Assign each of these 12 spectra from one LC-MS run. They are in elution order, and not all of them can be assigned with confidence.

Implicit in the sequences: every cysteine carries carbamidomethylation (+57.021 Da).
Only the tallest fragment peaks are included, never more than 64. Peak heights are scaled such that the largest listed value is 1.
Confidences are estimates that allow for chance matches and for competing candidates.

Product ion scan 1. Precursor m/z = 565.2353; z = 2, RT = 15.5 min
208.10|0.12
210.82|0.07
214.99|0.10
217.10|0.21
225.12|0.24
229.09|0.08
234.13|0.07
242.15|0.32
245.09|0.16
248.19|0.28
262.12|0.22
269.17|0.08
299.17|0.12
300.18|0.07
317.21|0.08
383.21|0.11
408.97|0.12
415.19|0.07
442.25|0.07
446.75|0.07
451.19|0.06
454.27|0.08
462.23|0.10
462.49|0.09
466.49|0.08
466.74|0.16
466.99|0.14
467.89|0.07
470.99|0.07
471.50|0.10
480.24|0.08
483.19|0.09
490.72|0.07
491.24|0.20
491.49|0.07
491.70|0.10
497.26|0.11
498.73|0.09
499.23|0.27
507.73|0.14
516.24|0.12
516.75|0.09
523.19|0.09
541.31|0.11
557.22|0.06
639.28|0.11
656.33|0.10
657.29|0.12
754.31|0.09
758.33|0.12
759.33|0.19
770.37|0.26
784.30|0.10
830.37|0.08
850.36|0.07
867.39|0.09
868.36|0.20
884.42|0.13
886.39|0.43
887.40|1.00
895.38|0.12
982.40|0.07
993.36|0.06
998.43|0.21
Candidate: FNNDSHS[+79.9663]PK[+4.0251] (0.99)
Precursor error: +1.9 ppm
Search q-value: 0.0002
Annotated peaks: 248.19 [y2], 770.37 [y7-98], 262.12 [b2], 868.36 [y7], 245.09 [b2-17], 884.42 [y8-98], 541.31 [y5-98], 639.28 [y5], 656.33 [y6-98], 491.70 [y8(2+)], 784.30 [b7-98], 483.19 [y8-17(2+)], 754.31 [y6], 317.21 [y3-98], 454.27 [y4-98], 234.13 [a2], 982.40 [y8], 415.19 [y3]

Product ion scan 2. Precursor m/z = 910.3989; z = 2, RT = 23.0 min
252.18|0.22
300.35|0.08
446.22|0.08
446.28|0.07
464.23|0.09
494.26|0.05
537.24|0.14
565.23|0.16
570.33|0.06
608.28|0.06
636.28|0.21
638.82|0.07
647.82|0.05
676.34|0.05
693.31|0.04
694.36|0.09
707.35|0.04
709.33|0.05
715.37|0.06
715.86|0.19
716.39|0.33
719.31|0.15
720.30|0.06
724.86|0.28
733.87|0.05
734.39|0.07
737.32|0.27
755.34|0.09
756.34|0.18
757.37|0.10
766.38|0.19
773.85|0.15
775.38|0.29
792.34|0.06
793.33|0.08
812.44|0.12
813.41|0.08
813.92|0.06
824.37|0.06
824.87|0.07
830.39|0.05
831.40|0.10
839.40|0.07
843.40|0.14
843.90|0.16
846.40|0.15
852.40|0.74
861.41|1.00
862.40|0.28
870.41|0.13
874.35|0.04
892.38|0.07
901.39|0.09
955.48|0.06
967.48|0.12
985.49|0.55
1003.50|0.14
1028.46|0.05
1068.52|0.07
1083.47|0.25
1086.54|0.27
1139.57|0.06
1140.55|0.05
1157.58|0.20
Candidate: GDTPGHATPGHGGATSS[+79.9663]AR[+6.0201] (0.45); alternatively GDTPGHATPGHGGATS[+79.9663]SAR[+6.0201] (0.35); alternatively GDTPGHATPGHGGAT[+79.9663]SSAR[+6.0201] (0.20)
Annotated peaks under the best match: 861.41 [prec-98(2+)], 985.49 [y11-98], 775.38 [y17-98(2+)], 724.86 [y16-98(2+)], 1086.54 [y12-98], 737.32 [b8], 1083.47 [y11], 252.18 [y2], 636.28 [b7], 1157.58 [y13-98], 565.23 [b6], 719.31 [b8-18], 773.85 [y16(2+)], 537.24 [a6], 464.23 [int(PGHAT)], 901.39 [prec-18(2+)], 694.36 [y8-98], 824.87 [y17(2+)+i], 608.28 [a7], 792.34 [y8], 824.37 [y17(2+)], 709.33 [a8], 647.82 [y14-98(2+)], 1028.46 [b11], 676.34 [y15-98(2+)]

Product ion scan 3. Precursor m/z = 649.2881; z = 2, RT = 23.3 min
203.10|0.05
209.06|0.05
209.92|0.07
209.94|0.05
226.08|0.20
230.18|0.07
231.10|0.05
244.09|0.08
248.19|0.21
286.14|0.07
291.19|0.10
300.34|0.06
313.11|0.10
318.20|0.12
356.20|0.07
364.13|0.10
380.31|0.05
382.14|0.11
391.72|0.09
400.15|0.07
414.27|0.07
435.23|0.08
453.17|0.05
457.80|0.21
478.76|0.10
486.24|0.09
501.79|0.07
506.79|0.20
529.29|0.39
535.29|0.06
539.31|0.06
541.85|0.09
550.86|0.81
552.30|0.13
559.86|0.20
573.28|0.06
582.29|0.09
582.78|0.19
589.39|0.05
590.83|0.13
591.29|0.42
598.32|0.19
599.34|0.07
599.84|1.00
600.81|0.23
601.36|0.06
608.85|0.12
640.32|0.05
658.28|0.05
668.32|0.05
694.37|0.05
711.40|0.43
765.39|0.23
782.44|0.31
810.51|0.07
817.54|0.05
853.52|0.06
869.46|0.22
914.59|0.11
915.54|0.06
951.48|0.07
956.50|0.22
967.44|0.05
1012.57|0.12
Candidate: ENSSALS[+79.9663]PNHR[+6.0201] (0.99)
Precursor error: +4.7 ppm
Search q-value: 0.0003
Annotated peaks: 711.40 [y6-98], 529.29 [y4], 782.44 [y7-98], 869.46 [y8-98], 956.50 [y9-98], 226.08 [b2-18], 598.32 [y5-98], 318.20 [y2], 313.11 [b3-18], 478.76 [y9-98(2+)], 391.72 [y7-98(2+)], 435.23 [y8-98(2+)], 244.09 [b2], 400.15 [b4-18], 356.20 [y6-98(2+)], 967.44 [y8]

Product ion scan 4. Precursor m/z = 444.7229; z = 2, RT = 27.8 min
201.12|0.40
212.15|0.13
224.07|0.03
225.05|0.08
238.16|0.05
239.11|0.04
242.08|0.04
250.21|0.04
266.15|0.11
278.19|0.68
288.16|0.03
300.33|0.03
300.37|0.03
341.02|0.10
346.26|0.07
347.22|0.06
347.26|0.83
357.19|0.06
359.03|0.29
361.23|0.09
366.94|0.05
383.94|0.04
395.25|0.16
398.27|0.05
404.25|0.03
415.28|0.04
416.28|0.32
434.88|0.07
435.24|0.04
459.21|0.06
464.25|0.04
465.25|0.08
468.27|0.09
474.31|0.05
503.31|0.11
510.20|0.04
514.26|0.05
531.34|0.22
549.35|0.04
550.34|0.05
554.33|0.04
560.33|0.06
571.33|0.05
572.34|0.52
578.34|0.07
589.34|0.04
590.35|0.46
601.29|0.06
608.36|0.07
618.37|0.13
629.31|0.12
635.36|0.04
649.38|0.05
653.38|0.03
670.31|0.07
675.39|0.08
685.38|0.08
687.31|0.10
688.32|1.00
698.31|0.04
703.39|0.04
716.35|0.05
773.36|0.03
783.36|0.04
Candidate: SLSSS[+79.9663]PVK[+4.0251] (0.99)
Precursor error: +1.0 ppm
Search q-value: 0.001
Annotated peaks: 688.32 [y6], 347.26 [y3], 590.35 [y6-98], 201.12 [b2], 416.28 [y4-98], 503.31 [y5-98], 670.31 [y6-18], 601.29 [y5], 514.26 [y4], 250.21 [y2], 288.16 [b3]

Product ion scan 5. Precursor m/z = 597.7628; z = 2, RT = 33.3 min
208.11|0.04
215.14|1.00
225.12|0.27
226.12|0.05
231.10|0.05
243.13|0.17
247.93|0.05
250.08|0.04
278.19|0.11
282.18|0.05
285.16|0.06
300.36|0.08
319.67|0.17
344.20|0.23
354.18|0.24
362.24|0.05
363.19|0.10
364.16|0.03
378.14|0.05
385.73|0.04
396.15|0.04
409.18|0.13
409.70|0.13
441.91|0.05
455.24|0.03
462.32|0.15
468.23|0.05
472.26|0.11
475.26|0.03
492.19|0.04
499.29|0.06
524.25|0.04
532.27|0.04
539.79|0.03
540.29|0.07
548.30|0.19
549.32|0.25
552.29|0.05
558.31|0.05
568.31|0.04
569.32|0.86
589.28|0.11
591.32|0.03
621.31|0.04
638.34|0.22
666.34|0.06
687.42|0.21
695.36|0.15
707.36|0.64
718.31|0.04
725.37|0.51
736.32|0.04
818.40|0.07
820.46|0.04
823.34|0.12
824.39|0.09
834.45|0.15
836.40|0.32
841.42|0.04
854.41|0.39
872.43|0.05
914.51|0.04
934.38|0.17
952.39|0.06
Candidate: EIESS[+79.9663]PQYR[+6.0201] (0.99)
Precursor error: +4.1 ppm
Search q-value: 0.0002
Annotated peaks: 215.14 [a2], 569.32 [y4], 725.37 [y6-98], 854.41 [y7-98], 225.12 [b2-18], 344.20 [y2], 638.34 [y5-98], 934.38 [y7-18], 243.13 [b2], 319.67 [y5-98(2+)], 823.34 [y6], 472.26 [y3], 363.19 [y6-98(2+)], 285.16 [y4(2+)], 952.39 [y7], 226.12 [int(PQ)], 552.29 [y4-17], 718.31 [y5-18], 736.32 [y5], 455.24 [y3-17]

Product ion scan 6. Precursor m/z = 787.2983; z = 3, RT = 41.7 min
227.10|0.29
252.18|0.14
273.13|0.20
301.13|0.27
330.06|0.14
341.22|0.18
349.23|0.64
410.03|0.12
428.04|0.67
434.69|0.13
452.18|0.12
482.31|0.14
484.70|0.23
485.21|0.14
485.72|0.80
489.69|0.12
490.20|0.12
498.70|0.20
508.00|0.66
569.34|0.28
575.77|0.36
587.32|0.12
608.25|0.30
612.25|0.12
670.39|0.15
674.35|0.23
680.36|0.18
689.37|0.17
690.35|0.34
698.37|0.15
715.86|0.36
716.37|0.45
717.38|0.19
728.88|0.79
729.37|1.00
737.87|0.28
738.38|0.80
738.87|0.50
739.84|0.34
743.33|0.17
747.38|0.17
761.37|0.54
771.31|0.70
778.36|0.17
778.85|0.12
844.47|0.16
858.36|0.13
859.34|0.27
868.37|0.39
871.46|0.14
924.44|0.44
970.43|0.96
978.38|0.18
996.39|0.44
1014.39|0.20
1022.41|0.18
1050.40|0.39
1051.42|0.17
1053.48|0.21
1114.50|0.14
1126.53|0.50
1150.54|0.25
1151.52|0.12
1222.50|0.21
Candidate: HYYSGYSSS[+79.9663]PEYSSES[+79.9663]THK[+4.0251] (0.35); alternatively HYYSGYSS[+79.9663]SPEYSSES[+79.9663]THK[+4.0251] (0.20); alternatively HYYSGYSSS[+79.9663]PEYSSEST[+79.9663]HK[+4.0251] (0.10); alternatively HYYSGYSSS[+79.9663]PEYSS[+79.9663]ESTHK[+4.0251] (0.10)
Annotated peaks under the best match: 771.31 [b6], 761.37 [y7-98], 924.44 [y8-98], 575.77 [y10-98(2+)], 608.25 [b5], 859.34 [y7], 301.13 [b2], 1150.54 [y10-98], 674.35 [y6-98], 1053.48 [y9-98], 1014.39 [b9-98], 273.13 [a2], 1022.41 [y8], 587.32 [y5-98]

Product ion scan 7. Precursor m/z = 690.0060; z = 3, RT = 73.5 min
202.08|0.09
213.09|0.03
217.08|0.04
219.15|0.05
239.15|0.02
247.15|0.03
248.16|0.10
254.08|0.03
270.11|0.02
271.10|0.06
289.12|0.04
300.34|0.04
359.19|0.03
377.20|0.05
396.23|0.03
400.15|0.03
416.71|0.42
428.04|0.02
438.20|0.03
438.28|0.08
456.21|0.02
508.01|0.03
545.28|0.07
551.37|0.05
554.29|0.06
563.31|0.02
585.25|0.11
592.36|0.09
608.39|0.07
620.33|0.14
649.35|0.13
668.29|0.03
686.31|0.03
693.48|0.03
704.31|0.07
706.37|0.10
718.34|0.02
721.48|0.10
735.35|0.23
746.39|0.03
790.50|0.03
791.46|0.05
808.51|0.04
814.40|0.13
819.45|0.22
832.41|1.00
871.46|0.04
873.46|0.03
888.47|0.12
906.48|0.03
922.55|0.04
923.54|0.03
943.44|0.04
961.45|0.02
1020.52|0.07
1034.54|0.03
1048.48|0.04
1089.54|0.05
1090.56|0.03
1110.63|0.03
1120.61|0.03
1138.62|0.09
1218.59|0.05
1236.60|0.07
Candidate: VRS[+79.9663]LLGLSNSEPN[+0.9840]GSVETK (0.90)
Precursor error: +3.7 ppm
Annotated peaks: 832.41 [y8], 416.71 [y8(2+)], 735.35 [y7], 819.45 [b7], 620.33 [y6], 649.35 [b5], 814.40 [y8-18], 888.47 [b8-18], 585.25 [int(PN[+0.9840]GSVE)], 706.37 [b6], 248.16 [y2], 721.48 [b7-98], 1138.62 [b11-98], 202.08 [int(SN)], 438.28 [b4-98], 1020.52 [b9], 545.28 [b10-18(2+)], 1236.60 [b11], 608.39 [b6-98], 554.29 [b10(2+)], 271.10 [int(SNS-18)], 1089.54 [b10-18], 551.37 [b5-98], 1218.59 [b11-18], 791.46 [a7], 377.20 [y3], 922.55 [b9-98], 217.08 [int(SE)], 808.51 [b8-98], 943.44 [y9-18], 289.12 [int(SNS)], 1048.48 [y10], 359.19 [y3-18], 213.09 [int(PN[+0.9840])], 906.48 [b8], 270.11 [int(PN[+0.9840]G)], 563.31 [y5], 239.15 [b2-17], 961.45 [y9], 456.21 [int(PN[+0.9840]GSV)]

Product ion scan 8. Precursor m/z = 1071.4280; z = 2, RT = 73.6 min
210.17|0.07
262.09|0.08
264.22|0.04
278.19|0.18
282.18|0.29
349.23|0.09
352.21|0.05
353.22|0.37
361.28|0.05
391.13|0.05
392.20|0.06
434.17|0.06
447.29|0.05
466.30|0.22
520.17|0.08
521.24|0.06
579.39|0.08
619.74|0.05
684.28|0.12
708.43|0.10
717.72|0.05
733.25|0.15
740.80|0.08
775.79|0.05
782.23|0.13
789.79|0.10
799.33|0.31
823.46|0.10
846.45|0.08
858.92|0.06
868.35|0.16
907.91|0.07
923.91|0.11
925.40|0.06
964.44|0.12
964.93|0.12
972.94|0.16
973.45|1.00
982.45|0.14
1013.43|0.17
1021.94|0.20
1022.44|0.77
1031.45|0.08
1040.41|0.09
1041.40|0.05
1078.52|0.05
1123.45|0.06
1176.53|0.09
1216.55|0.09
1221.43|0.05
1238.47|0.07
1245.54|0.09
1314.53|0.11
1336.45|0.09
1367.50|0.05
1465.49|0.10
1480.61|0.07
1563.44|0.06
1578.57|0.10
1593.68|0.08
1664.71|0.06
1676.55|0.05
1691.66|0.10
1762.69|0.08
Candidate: NDR[+6.0201]EYDS[+79.9663]GDT[+79.9663]DEIIAMK[+4.0251] (0.99)
Precursor error: +5.0 ppm
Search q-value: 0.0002
Annotated peaks: 1022.44 [prec-98(2+)], 353.22 [y3], 799.33 [b6], 282.18 [y2], 466.30 [y4], 868.35 [b7-98], 733.25 [b12-98(2+)], 782.23 [b12(2+)], 1578.57 [b13-98], 789.79 [b13-98(2+)], 1691.66 [b14-98], 823.46 [y7], 1465.49 [b12-98], 708.43 [y6], 1245.54 [y11-98], 1040.41 [b9-98], 1176.53 [y10], 1336.45 [b11-98], 1762.69 [b15-98], 579.39 [y5], 907.91 [y15-98(2+)], 521.24 [b4], 392.20 [b3], 1676.55 [b13], 1221.43 [b10-98], 1078.52 [y10-98], 717.72 [b11(2+)]

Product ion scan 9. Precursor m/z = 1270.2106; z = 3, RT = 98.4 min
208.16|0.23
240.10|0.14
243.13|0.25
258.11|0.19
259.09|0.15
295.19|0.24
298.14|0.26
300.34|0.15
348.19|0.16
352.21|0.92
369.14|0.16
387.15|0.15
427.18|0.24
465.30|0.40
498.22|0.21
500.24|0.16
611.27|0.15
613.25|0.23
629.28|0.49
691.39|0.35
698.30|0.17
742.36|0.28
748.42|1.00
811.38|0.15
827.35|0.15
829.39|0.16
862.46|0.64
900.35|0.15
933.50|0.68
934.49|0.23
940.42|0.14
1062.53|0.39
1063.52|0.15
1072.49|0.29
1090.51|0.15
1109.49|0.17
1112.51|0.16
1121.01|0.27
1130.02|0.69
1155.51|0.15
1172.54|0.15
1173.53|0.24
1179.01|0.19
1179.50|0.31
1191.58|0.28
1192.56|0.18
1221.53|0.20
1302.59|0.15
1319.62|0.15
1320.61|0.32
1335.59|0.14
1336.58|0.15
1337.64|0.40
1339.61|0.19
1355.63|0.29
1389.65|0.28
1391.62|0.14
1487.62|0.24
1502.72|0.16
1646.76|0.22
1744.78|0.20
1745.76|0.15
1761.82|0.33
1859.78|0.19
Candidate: IEEQELSENTS[+79.9663]LPAEEANGSLS[+79.9663]EEEANGPELGSGK[+4.0251] (0.80); alternatively IEEQELSENTSLPAEEANGS[+79.9663]LS[+79.9663]EEEANGPELGSGK[+4.0251] (0.15)
Annotated peaks under the best match: 748.42 [y8], 352.21 [y4], 933.50 [y10], 862.46 [y9], 629.28 [b5], 465.30 [y5], 1062.53 [y11], 691.39 [y7], 1320.61 [y13], 1355.63 [b12-98], 1072.49 [b9], 1191.58 [y12], 742.36 [b6], 1389.65 [y14-98], 298.14 [int(PAE)], 243.13 [b2], 1487.62 [y14], 295.19 [y3], 1173.53 [b10], 427.18 [int(PAEE)], 208.16 [y2], 498.22 [int(PAEEA)], 1744.78 [y17], 258.11 [int(EQ)], 829.39 [b7], 1502.72 [y15-98], 500.24 [b4], 369.14 [int(EEQ-18)], 259.09 [int(EE)], 611.27 [b5-18], 1155.51 [b10-18], 387.15 [int(EEQ)], 811.38 [b7-18], 940.42 [b8-18], 240.10 [int(EQ-18)]

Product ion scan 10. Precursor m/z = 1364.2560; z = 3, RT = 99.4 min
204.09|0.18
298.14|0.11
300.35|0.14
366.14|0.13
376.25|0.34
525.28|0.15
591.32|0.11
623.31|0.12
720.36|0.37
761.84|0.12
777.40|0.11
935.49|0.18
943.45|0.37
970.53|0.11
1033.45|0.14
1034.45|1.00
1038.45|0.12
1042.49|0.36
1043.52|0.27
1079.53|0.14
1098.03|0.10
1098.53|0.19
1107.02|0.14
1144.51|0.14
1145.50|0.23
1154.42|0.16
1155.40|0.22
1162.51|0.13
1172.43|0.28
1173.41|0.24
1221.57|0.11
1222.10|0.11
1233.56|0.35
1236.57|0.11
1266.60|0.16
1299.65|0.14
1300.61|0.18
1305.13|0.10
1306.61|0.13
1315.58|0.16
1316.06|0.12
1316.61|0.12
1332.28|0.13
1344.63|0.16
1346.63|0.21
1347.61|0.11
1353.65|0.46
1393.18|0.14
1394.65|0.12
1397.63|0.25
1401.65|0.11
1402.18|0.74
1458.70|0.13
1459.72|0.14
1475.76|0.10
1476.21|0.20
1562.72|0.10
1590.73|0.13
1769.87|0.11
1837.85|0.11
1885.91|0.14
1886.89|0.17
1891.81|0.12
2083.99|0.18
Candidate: GQNGDDSS[+79.9663]AGGDFPPPAEVEPTPEAELLAQPCHDSEASK[+4.0251] (0.45); alternatively GQNGDDS[+79.9663]SAGGDFPPPAEVEPTPEAELLAQPCHDSEASK[+4.0251] (0.45)
Annotated peaks under the best match: 1034.45 [y9], 1402.18 [y26(2+)], 1353.65 [y25(2+)], 943.45 [y17(2+)], 1042.49 [y19(2+)], 1233.56 [y11], 1145.50 [y10-17], 1346.63 [y12], 1098.53 [y20-17(2+)], 2083.99 [y19], 1344.63 [y25-18(2+)], 525.28 [y5], 1107.02 [y20(2+)], 1393.18 [y26-18(2+)], 1144.51 [y10-18], 1885.91 [y17], 1459.72 [y13], 1162.51 [y10], 623.31 [int(PPAEVE)], 1891.81 [b36(2+)], 591.32 [int(PPPAEV)], 298.14 [int(PAE)], 1305.13 [y24(2+)], 1098.03 [y20-18(2+)]

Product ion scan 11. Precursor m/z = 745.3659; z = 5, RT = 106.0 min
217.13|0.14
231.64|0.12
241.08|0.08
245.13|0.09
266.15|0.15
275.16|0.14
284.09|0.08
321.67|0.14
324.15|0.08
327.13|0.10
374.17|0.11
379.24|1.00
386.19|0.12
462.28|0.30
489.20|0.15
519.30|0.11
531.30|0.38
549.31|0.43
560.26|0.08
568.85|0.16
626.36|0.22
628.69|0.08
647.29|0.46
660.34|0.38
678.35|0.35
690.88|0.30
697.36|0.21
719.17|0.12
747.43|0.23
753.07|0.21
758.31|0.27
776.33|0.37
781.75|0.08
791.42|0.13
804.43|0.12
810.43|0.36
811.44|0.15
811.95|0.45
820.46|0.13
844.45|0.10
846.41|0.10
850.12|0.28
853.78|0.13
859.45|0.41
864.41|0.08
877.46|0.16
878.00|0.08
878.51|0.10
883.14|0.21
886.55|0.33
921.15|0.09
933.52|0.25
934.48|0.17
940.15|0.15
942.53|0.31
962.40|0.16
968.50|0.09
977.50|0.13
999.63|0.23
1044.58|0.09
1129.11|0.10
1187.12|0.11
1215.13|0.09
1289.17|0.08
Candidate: LLR[+6.0201]PSLAELHDELEK[+4.0251]EPFEDGFANGEEST[+79.9663]PTR[+6.0201] (0.99)
Precursor error: +2.1 ppm
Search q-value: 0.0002
Annotated peaks: 379.24 [y3], 647.29 [y5], 811.95 [b14(2+)], 549.31 [y5-98], 859.45 [b22(3+)], 776.33 [y6], 810.43 [b21(3+)], 678.35 [y6-98], 886.55 [b8], 942.53 [b16(2+)], 690.88 [b12(2+)], 462.28 [y4-98], 758.31 [y6-18], 933.52 [b16-18(2+)], 999.63 [b9], 747.43 [b13(2+)], 626.36 [b11(2+)], 883.14 [b23(3+)], 753.07 [b19(3+)], 962.40 [y8], 568.85 [b10(2+)], 940.15 [b25(3+)], 217.13 [int(PF-28)], 275.16 [y5-98(2+)], 791.42 [b20(3+)], 231.64 [y4-98(2+)], 374.17 [int(EPF)], 878.51 [b15(2+)+i], 1129.11 [b19(2+)], 245.13 [int(PF)], 1215.13 [b21(2+)], 921.15 [b24(3+)], 324.15 [y5(2+)], 628.69 [b16(3+)], 864.41 [y8-98], 878.00 [b15(2+)], 560.26 [y4]

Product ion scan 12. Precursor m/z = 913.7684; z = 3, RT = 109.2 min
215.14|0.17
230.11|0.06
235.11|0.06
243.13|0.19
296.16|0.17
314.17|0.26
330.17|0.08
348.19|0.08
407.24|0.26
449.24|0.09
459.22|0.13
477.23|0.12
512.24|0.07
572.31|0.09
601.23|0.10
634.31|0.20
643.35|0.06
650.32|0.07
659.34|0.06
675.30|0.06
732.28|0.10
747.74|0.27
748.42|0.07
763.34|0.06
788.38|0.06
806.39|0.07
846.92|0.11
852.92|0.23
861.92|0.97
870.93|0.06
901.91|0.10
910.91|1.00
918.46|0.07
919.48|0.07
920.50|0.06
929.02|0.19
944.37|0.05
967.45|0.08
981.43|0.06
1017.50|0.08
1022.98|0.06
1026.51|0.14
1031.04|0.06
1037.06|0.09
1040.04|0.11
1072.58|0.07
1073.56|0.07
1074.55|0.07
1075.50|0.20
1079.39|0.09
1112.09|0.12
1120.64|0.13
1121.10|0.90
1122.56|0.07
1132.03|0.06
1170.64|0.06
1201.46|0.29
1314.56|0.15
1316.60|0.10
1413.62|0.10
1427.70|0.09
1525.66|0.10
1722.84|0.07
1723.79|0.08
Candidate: ELAYLSELPPTPLHVSEDSSS[+79.9663]PER[+6.0201] (0.40); alternatively ELAYLSELPPTPLHVSEDS[+79.9663]SSPER[+6.0201] (0.25); alternatively ELAYLSELPPTPLHVSEDSS[+79.9663]SPER[+6.0201] (0.15); alternatively ELAYLSELPPTPLHVS[+79.9663]EDSSSPER[+6.0201] (0.10)
Annotated peaks under the best match: 910.91 [y16(2+)], 861.92 [y16-98(2+)], 407.24 [y3], 314.17 [b3], 1075.50 [y19(2+)], 243.13 [b2], 296.16 [b3-18], 215.14 [a2], 1026.51 [y19-98(2+)], 459.22 [b4-18], 477.23 [b4], 901.91 [y16-18(2+)], 1525.66 [y13], 1079.39 [y9], 572.31 [b5-18], 449.24 [a4], 1427.70 [y13-98], 1723.79 [y15], 330.17 [int(LSE)], 348.19 [int(LAY)], 967.45 [y17(2+)], 1074.55 [b20-18(2+)], 918.46 [y17-98(2+)], 650.32 [y6-98], 919.48 [b8], 806.39 [b7], 1722.84 [y16-98], 763.34 [y13(2+)], 981.43 [y9-98], 235.11 [int(AY)], 1132.03 [y20(2+)], 659.34 [b6-18], 1022.98 [y18-18(2+)], 788.38 [b7-18]

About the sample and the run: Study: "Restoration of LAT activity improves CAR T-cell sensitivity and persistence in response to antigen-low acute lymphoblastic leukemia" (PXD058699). The origin of the sample is Homo sapiens. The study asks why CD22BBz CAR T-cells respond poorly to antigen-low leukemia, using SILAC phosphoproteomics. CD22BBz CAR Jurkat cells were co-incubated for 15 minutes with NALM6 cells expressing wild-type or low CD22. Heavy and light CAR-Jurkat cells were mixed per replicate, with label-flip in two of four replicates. The sample: strain: Jurkat (CD22BBz CAR clone) co-incubated with NALM6; material: cells; time: 15 min co-incubation; extract: phosphopeptides (TiO2 and Fe-NTA enrichment); fraction: high pH fraction 11. Digestion protease: trypsin. The peptide ions were fragmented by HCD; the mass spectrometer was Q Exactive HF-X.